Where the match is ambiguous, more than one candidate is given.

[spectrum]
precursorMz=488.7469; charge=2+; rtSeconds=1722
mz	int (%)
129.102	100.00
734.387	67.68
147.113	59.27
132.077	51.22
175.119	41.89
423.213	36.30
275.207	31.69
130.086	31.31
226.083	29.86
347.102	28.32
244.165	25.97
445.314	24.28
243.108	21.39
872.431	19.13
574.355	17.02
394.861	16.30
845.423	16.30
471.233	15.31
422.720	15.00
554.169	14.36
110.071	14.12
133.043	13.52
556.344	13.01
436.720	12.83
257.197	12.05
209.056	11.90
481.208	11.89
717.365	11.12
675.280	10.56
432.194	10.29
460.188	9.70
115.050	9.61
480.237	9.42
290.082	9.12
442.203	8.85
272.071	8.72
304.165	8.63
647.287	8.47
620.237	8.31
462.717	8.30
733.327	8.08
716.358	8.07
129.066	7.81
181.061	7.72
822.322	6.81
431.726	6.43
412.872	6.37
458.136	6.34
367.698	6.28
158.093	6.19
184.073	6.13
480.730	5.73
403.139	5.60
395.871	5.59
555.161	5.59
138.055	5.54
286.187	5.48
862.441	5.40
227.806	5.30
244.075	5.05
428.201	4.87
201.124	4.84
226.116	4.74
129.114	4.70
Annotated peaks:
y1: 147.113
y2: 275.207
y4: 445.314
y5: 574.355
y6: 734.387
y6^2: 367.698
y7: 862.441
y7^2: 431.726
b2: 243.108
b3: 403.139
y1-H2O: 129.102
y1-NH3: 130.086
y2-H2O: 257.197
y5-H2O: 556.344
y6-NH3: 717.365
y7-NH3: 845.423
y7-H2O^2: 422.720
y7-NH3^2: 423.213
b2-NH3: 226.083
parent-NH3^2: 480.237
int. C[Carbamidomethyl]E-H2O: 272.071
int. C[Carbamidomethyl]E: 290.082
int. C[Carbamidomethyl]EG: 347.102
int. C[Carbamidomethyl]EGI: 460.188
imm. C(cam): 133.043
Leading candidate: NQC[Carbamidomethyl]EGIKK - near certain, 99%
Molecular formula: C39H69N13O14S
Calculated monoisotopic mass: 975.4808 Da
Bond coverage: 6 of 7
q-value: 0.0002
Neutral mass: 975.479 Da
Order not fixed by the main ion series: G5-I6

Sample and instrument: The origin of the sample is Mus musculus. The enzyme used for digestion was trypsin. Tandem mass spectra were obtained on Orbitrap Exploris 480 by means of HCD fragmentation.